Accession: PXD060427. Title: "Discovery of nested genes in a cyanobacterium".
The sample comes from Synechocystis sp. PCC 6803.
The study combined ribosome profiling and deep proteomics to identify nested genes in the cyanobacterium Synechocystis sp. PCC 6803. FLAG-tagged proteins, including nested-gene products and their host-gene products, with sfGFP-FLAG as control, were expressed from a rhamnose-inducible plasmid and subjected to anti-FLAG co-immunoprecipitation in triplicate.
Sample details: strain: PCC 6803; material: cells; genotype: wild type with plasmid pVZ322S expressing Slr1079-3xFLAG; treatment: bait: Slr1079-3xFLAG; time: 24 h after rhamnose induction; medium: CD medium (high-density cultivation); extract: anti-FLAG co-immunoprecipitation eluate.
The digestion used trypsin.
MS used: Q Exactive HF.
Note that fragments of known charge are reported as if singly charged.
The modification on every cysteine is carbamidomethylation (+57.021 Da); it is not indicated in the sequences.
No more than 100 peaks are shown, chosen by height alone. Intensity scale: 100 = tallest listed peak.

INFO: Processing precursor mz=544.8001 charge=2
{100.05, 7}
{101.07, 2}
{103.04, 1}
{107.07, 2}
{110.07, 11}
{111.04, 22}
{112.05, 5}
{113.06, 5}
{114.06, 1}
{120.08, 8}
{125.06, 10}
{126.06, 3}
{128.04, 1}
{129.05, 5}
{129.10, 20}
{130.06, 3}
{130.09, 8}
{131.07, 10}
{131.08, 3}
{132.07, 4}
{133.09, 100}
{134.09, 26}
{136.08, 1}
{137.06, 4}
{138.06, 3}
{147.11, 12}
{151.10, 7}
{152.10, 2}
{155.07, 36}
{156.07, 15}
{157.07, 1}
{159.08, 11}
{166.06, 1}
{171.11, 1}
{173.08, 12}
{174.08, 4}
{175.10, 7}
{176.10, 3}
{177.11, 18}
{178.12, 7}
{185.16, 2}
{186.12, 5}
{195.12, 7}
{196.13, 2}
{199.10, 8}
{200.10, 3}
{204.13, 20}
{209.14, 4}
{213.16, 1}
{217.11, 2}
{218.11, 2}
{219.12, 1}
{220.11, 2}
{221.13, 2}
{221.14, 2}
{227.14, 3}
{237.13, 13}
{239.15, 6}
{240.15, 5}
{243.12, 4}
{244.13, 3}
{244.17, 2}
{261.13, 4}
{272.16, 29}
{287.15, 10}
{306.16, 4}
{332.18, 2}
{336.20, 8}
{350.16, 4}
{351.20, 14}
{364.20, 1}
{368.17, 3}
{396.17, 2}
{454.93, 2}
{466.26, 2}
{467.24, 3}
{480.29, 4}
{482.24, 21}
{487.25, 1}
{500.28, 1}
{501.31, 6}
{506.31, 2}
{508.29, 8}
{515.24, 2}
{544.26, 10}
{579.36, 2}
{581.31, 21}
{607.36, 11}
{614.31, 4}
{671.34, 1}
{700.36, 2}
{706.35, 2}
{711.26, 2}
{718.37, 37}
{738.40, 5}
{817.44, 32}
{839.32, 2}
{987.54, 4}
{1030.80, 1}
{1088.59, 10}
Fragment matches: y1 at 147.11, y2 at 204.13, y3 at 351.20, y4 at 482.24, y5 at 581.31, y6 at 718.37, y7 at 817.44, y9 at 987.54, b2 at 159.08, b3 at 272.16, b5 at 508.29, b6 at 607.36, b7 at 738.40, y1-H2O at 129.10, y1-NH3 at 130.09, y2-H2O at 186.12, a2 at 131.08, a3 at 244.17, a5 at 480.29, a6 at 579.36, p at 1088.59, int VHV at 336.20, int HVM at 368.17, int VHVM at 467.24, int HVMF at 515.24, immonium H at 110.07, immonium F at 120.08
Putative peptide: TGIVHVMFGK 99%
PTMs: none
Elemental formula: C50H81N13O12S
Error: +0.7 ppm
Bonds covered: 9 of 9
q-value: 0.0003
Protein: Large ribosomal subunit protein uL1 (rplA, P36236)
Position in protein: 169-178
Species: Synechocystis sp.